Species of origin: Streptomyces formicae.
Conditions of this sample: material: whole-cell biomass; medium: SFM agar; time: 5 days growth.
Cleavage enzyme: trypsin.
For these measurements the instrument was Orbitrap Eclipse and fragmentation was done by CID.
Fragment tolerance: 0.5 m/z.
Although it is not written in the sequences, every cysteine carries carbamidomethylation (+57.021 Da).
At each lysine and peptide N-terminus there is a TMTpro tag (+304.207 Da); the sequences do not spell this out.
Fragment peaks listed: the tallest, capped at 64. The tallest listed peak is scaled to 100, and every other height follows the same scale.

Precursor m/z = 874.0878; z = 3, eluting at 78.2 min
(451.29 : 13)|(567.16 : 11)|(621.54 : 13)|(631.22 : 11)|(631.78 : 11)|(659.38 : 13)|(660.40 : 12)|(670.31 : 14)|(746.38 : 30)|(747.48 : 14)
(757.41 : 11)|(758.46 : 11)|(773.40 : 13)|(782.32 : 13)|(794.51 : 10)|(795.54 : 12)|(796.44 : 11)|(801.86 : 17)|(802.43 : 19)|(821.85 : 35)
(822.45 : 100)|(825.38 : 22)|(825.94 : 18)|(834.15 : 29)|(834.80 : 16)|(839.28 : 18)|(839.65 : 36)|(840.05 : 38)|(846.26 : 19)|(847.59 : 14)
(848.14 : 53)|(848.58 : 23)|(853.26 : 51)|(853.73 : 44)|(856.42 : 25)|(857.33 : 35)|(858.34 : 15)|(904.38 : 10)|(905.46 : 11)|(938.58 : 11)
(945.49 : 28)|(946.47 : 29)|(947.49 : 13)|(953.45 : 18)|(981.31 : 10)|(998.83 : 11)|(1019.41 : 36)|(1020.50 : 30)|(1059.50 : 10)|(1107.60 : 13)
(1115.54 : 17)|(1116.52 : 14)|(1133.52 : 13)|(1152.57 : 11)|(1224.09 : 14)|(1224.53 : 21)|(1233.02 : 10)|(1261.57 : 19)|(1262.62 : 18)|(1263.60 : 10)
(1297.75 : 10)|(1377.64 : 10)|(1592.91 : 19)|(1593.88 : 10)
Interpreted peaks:
1019.41: b6
857.33: y7-NH3
746.38: y6
945.49: y8
856.42: y7-H2O
1261.57: b8
1262.62: b8 13C
1115.54: y10
801.86: y14 2+
858.34: y7-NH3 13C
670.31: b3
747.48: y6 13C
1116.52: y10 13C
782.32: b11 2+
659.38: y5
757.41: b4
904.38: b5
981.31: b15 2+
Call: DSYSFDLEDEGLAQSYALHR, 90%
Chemical formula: C109[13C]7H171N27[15N]2O40 | Calculated monoisotopic mass: 2619.2414 Da | Precursor error: +0.1 ppm | Intensity explained: 26% | Bonds covered: 10 of 19 | Protein's organism: Streptomyces formicae | Neutral mass: 2619.242 Da | Order taken from the database: D1-Y3, L7-E8, D9-E10, A13-Q14, Y16-R20